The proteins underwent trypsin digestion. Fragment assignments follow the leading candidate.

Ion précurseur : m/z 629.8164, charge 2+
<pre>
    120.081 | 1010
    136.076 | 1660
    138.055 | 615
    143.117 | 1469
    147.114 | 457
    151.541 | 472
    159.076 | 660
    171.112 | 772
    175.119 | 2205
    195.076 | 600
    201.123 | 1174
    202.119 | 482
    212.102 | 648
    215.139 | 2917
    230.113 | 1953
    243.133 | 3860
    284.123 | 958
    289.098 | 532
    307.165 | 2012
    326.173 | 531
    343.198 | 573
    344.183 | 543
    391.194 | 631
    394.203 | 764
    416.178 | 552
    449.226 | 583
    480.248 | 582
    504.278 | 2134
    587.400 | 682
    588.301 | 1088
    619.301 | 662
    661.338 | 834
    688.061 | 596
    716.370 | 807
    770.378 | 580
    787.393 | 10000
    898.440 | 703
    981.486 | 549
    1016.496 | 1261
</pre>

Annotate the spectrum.
175.119 (y1 +R) | 391.194 (y3 +SE) | 504.278 (y4 +L) | 619.301 (y5 +D) | 787.393 (y7 +PA) | 394.203 (y7 2+) | 1016.496 (y9 +TQ) | 243.133 (b2 +LE) | 344.183 (b3 +T) | 770.378 (y7-NH3) | 898.440 (y8-NH3) | 449.226 (y8-H2O 2+) | 326.173 (b3-H2O) | 215.139 (a2) | 201.123 (int LS) | 202.119 (int TQ-CO) | 212.102 (int TQ-H2O) | 230.113 (int TQ) | 284.123 (int PAD)

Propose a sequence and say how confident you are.
LETQPADLSER
Confidence: 0.99
Other contenders: n/a

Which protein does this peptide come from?
Uncharacterized protein (PTSG_01428, F2U0B4, Salpingoeca rosetta), residues 178 to 188.